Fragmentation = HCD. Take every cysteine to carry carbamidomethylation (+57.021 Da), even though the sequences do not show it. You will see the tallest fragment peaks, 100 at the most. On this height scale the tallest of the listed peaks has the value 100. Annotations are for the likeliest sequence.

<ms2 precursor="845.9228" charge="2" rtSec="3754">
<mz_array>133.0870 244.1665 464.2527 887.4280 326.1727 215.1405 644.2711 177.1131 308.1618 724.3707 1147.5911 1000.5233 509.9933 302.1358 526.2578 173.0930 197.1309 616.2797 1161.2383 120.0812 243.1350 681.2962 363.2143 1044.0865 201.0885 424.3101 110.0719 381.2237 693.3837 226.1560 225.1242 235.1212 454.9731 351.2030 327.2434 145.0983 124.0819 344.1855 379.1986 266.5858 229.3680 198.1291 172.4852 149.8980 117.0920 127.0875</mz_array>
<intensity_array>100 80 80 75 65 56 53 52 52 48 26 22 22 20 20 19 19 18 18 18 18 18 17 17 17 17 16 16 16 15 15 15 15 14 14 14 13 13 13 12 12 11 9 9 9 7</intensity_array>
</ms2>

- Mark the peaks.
  y2 244.1665
y3 381.2237
y6 724.3707
y7 887.4280
y8 1000.5233
y9 1147.5911
b2 243.1350
b3 344.1855
y2-H2O 226.1560
y3-H2O 363.2143
b2-H2O 225.1242
b3-H2O 326.1727
b5-H2O 526.2578
a2 215.1405
internal TAE 302.1358
immonium H 110.0719
immonium F 120.0812

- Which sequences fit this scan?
  #1 ELTAEFLYDEVHPK | 0.99

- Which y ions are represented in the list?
  y2, y3, y6, y7, y8 and y9.

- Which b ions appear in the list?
  b2 and b3.

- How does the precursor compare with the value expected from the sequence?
  Computed m/z 845.9198, giving +3.6 ppm error.